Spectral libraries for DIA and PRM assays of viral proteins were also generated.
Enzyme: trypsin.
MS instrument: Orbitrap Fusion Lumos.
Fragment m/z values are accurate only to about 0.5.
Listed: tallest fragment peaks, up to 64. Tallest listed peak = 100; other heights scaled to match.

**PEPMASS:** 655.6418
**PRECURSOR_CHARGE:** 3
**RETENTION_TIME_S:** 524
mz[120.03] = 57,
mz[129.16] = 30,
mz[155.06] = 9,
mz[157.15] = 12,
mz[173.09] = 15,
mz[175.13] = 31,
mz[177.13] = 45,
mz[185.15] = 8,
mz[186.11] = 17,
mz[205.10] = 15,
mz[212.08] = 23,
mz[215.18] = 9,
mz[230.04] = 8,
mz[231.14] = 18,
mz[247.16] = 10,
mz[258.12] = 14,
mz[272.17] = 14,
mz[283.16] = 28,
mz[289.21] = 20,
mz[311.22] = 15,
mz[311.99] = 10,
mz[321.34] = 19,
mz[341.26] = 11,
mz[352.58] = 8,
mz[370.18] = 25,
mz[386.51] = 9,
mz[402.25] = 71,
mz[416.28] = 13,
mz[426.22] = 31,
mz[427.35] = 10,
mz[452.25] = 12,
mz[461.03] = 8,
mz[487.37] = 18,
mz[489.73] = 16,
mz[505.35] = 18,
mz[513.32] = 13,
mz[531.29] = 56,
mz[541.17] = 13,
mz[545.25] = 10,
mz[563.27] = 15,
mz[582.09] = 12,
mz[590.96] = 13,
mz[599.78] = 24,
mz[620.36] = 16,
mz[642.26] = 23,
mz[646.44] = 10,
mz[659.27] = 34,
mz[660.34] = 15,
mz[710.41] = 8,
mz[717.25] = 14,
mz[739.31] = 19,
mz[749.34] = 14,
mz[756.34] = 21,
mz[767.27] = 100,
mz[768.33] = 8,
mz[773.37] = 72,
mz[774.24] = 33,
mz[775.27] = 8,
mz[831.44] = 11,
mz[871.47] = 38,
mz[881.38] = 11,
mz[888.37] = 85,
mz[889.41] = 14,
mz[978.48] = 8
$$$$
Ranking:
1) GFGKDDFPGGVDNQELNR, probability 99%
Modifications: none
Elemental formula: C84H125N25O30
Theoretical neutral mass: 1963.9024 Da
Annotation:
120.03: immonium F
157.15: y1-18
175.13: y1
177.13: a2
205.10: b2
272.17: y2-17
289.21: y2
402.25: y3
452.25: b9-18^2
489.73: b10^2
505.35: b5
513.32: y4-18
531.29: y4
599.78: y11^2
620.36: b6
659.27: y5
660.34: y5 M+1
739.31: a7
749.34: b7-18
756.34: y6-17
767.27: b7
768.33: b7 M+1
773.37: y6
774.24: y6 M+1
881.38: y16^2
888.37: y7
889.41: y7 M+1
978.48: b10